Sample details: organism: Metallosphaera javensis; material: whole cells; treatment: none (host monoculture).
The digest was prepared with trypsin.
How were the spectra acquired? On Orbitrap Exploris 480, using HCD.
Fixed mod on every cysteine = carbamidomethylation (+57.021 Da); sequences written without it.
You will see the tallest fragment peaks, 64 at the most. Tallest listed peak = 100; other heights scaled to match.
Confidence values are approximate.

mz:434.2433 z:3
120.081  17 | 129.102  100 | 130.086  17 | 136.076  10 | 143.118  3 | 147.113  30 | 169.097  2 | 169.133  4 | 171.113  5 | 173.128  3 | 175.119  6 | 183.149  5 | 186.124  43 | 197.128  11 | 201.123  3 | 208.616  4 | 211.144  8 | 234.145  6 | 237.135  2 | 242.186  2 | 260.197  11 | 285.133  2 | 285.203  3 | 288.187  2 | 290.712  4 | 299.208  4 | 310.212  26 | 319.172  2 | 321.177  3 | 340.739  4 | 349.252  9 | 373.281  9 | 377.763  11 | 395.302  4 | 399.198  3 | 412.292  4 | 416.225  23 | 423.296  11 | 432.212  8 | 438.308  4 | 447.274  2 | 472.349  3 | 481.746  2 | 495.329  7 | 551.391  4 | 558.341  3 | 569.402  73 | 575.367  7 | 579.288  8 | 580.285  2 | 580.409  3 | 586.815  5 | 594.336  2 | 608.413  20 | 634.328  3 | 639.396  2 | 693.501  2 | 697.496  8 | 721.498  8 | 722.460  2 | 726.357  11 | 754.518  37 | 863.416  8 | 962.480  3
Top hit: KPLVHFYPGSR [99%]
Mods: none
Bond coverage: 8 of 10
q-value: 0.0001
Observed mass: 1299.708 Da
Marked peaks:
120.081  17 <imm. F> | 129.102  100 <?> | 130.086  17 <?> | 136.076  10 <imm. Y> | 143.118  3 <?> | 147.113  30 <?> | 169.097  2 <?> | 169.133  4 <?> | 171.113  5 <?> | 173.128  3 <?> | 175.119  6 <y1> | 183.149  5 <?> | 186.124  43 <?> | 197.128  11 <?> | 201.123  3 <?> | 208.616  4 <y4^2> | 211.144  8 <b4-NH3^2> | 234.145  6 <?> | 237.135  2 <?> | 242.186  2 <?> | 260.197  11 <?> | 285.133  2 <?> | 285.203  3 <?> | 288.187  2 <b5^2> | 290.712  4 <?> | 299.208  4 <?> | 310.212  26 <PLV internal> | 319.172  2 <y3> | 321.177  3 <?> | 340.739  4 <?> | 349.252  9 <?> | 373.281  9 <?> | 377.763  11 <?> | 395.302  4 <?> | 399.198  3 <y4-NH3> | 412.292  4 <?> | 416.225  23 <y4> | 423.296  11 <?> | 432.212  8 <y7^2> | 438.308  4 <b4> | 447.274  2 <PLVH internal> | 472.349  3 <?> | 481.746  2 <y8^2> | 495.329  7 <?> | 551.391  4 <?> | 558.341  3 <b5-NH3> | 569.402  73 <?> | 575.367  7 <b5> | 579.288  8 <y5> | 580.285  2 <?> | 580.409  3 <?> | 586.815  5 <y10^2> | 594.336  2 <PLVHF internal> | 608.413  20 <?> | 634.328  3 <?> | 639.396  2 <?> | 693.501  2 <?> | 697.496  8 <?> | 721.498  8 <?> | 722.460  2 <?> | 726.357  11 <y6> | 754.518  37 <?> | 863.416  8 <y7> | 962.480  3 <y8>
Looks chimeric with: LGKPVLLK, charge 2, m/z 434.30; its peaks: y1 147.113; b2 171.113; y2 260.197; b3 299.208; y3 373.281; y4 472.349; b5 495.329; y5 569.402; b6 608.413; y6 697.496; b7 721.498; y7 754.518